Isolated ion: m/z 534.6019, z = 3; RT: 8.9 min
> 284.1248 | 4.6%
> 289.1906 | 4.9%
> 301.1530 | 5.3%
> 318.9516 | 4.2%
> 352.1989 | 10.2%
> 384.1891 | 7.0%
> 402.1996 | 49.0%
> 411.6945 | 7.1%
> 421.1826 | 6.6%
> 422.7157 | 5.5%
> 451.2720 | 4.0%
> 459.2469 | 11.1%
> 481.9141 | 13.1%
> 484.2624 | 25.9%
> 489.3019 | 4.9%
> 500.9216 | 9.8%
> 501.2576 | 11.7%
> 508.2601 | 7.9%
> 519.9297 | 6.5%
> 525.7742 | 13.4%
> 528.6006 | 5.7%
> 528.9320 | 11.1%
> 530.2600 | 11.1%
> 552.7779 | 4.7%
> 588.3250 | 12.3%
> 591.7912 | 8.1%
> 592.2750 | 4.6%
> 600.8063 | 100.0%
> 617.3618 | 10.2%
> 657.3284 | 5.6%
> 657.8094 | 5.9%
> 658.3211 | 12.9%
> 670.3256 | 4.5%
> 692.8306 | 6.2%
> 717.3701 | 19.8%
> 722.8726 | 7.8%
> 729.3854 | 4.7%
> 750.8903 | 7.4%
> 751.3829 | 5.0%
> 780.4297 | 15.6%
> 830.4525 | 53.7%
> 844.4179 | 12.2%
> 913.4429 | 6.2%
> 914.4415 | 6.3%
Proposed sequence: TGKDPGEHYQSLAAK
Estimated confidence: very high, 99%
Mods: none
Molecular formula: C69H108N20O24
Calculated monoisotopic mass: 1600.7845 Da
Precursor mass error: -0.4 ppm
Bonds covered: 10 of 14
Source protein: Phosphoglucomutase (pgm, Q1D2S8)
Protein positions: 424-438
Protein's organism: Myxococcus xanthus
Order taken from the database: P5-E7, S11-L12, A14-K15
Peak assignments:
> 284.1248 | 4.6% (int. PGE)
> 289.1906 | 4.9% (y3)
> 301.1530 | 5.3% (int. GKD)
> 318.9516 | 4.2% (none)
> 352.1989 | 10.2% (none)
> 384.1891 | 7.0% (b4-H2O)
> 402.1996 | 49.0% (b4)
> 411.6945 | 7.1% (b8++)
> 421.1826 | 6.6% (int. PGEH)
> 422.7157 | 5.5% (none)
> 451.2720 | 4.0% (none)
> 459.2469 | 11.1% (y8++)
> 481.9141 | 13.1% (y13+++)
> 484.2624 | 25.9% (none)
> 489.3019 | 4.9% (y5)
> 500.9216 | 9.8% (y14+++)
> 501.2576 | 11.7% (y14+++ iso1)
> 508.2601 | 7.9% (none)
> 519.9297 | 6.5% (none)
> 525.7742 | 13.4% (none)
> 528.6006 | 5.7% (precursor-H2O+++)
> 528.9320 | 11.1% (precursor-NH3+++)
> 530.2600 | 11.1% (none)
> 552.7779 | 4.7% (none)
> 588.3250 | 12.3% (none)
> 591.7912 | 8.1% (none)
> 592.2750 | 4.6% (none)
> 600.8063 | 100.0% (y11++)
> 617.3618 | 10.2% (y6)
> 657.3284 | 5.6% (none)
> 657.8094 | 5.9% (none)
> 658.3211 | 12.9% (y12++)
> 670.3256 | 4.5% (none)
> 692.8306 | 6.2% (b13++)
> 717.3701 | 19.8% (none)
> 722.8726 | 7.8% (none)
> 729.3854 | 4.7% (none)
> 750.8903 | 7.4% (none)
> 751.3829 | 5.0% (none)
> 780.4297 | 15.6% (y7)
> 830.4525 | 53.7% (none)
> 844.4179 | 12.2% (none)
> 913.4429 | 6.2% (none)
> 914.4415 | 6.3% (none)
Further peaks fit a co-eluting peptide: THLEHIYR (2+), giving 352.1989 = b3; 588.3250 = y4; 717.3701 = y5; 830.4525 = y6

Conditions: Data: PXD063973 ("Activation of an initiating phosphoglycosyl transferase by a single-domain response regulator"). Sample source (organism): Myxococcus xanthus DK 1622. Conditions of this sample: strain: DK1622 background; material: cells. Protein digestion was performed with trypsin. Instrument: Orbitrap Exploris 480 (fragmentation by HCD).